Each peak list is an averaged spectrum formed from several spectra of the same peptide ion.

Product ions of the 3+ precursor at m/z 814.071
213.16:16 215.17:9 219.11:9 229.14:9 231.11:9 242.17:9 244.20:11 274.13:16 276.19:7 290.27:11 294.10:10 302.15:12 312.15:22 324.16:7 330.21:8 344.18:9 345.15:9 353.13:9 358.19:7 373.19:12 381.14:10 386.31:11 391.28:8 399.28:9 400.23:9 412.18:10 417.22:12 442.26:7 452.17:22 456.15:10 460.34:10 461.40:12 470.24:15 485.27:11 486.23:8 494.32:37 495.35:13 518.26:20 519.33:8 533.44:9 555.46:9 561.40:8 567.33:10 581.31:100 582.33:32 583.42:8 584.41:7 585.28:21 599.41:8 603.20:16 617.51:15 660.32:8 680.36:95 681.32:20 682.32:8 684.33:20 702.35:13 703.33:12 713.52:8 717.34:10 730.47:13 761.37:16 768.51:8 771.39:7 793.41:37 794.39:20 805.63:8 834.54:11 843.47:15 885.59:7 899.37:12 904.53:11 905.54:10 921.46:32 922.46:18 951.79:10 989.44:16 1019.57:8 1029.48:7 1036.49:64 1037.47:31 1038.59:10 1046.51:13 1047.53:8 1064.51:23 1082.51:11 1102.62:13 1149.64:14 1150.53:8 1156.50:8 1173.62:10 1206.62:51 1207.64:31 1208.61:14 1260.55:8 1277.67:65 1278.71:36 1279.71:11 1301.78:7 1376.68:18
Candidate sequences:
* ETVSADVSQFVAGLDQLVSGFDR, 0.99
Chemical formula: C106H166N28O38 | Calculated mass: 2439.1918 Da | Organism: Escherichia coli | Order not fixed by the main ion series: E1-T2, A5-D6, S8-F10, D22-R23
Fragment assignments: 219.11 is y_3(2+) | 231.11 is b_2 | 290.27 is y_2 | 312.15 is b_3-H2O | 330.21 is b_3 | 417.22 is b_4 | 461.40 is y_8(2+) | 470.24 is b_5-H2O | 494.32 is y_4 | 495.35 is y_4+i | 581.31 is y_5 | 585.28 is b_6-H2O | 603.20 is b_6 | 680.36 is y_6 | 681.32 is y_6+i | 684.33 is b_7-H2O | 702.35 is b_7 | 761.37 is a_8 | 771.39 is b_8-H2O | 793.41 is y_7 | 794.39 is y_7+i | 921.46 is y_8 | 922.46 is y_8+i | 1036.49 is y_9 | 1037.47 is y_9+i | 1046.51 is b_10-H2O | 1047.53 is b_10-H2O+i | 1064.51 is b_10 | 1149.64 is y_10 | 1150.53 is y_10+i | 1206.62 is y_11 | 1207.64 is y_11+i | 1260.55 is y_12-NH3 | 1277.67 is y_12 | 1278.71 is y_12+i | 1376.68 is y_13

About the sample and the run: The sample was obtained from Escherichia coli. The technique used to fragment the peptides was HCD. Expect fragment mass errors of up to 0.5 m/z.